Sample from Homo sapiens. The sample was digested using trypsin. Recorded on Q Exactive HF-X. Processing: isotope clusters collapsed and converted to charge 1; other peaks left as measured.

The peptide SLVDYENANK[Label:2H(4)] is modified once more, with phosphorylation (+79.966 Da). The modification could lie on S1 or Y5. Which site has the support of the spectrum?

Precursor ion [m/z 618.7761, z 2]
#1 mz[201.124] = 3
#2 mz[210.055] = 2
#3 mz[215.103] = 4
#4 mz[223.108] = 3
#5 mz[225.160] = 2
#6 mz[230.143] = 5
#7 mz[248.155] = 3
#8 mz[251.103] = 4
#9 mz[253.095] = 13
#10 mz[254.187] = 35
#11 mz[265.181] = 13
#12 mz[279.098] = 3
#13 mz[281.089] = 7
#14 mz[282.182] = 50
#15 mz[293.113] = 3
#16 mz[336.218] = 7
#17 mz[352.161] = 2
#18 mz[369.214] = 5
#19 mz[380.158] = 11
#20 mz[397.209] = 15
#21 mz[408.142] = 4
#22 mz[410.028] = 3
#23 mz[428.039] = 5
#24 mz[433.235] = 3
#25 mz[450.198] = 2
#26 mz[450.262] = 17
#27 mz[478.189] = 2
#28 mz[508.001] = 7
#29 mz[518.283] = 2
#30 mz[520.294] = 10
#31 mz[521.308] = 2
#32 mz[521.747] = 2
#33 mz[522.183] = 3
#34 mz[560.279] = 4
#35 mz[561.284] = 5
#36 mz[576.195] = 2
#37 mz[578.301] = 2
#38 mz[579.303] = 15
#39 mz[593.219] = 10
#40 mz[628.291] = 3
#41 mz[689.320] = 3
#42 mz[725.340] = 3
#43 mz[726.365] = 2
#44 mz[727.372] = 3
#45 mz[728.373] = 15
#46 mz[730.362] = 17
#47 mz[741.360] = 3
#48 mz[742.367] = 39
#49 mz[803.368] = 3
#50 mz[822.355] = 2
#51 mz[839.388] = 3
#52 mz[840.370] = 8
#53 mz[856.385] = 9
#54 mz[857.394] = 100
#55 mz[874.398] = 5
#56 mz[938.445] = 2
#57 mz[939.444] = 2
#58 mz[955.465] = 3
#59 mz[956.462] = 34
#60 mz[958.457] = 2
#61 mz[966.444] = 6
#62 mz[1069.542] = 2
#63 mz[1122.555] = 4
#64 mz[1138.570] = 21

Site assignment: S1 (S[Phospho]LVDYENANK[Label:2H(4)]). S1 accounts for y6 at 742.367, y7 at 857.394 and y8 at 956.462, which Y5 cannot do.

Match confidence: confident, 99%
Matched peaks: y7 = 857.394; b3-H3PO4 = 282.182; y6 = 742.367; y8 = 956.462; y4 = 450.262; y5 = 579.303; b4-H3PO4 = 397.209; y2 = 265.181; a2 = 253.095; b3 = 380.158; y7-NH3 = 840.370; y3 = 336.218; b2 = 281.089; b8-H3PO4 = 874.398; int. VD = 215.103; int. DY-CO = 251.103; int. DYE = 408.142; b6-H3PO4 = 689.320; y7-H2O = 839.388; int. DYEN = 522.183; y4-NH3 = 433.235; y6-NH3 = 725.340; int. DY = 279.098; int. YE = 293.113; y2-NH3 = 248.155; y9 = 1069.542; y8-NH3 = 939.444; a3 = 352.161; y8-H2O = 938.445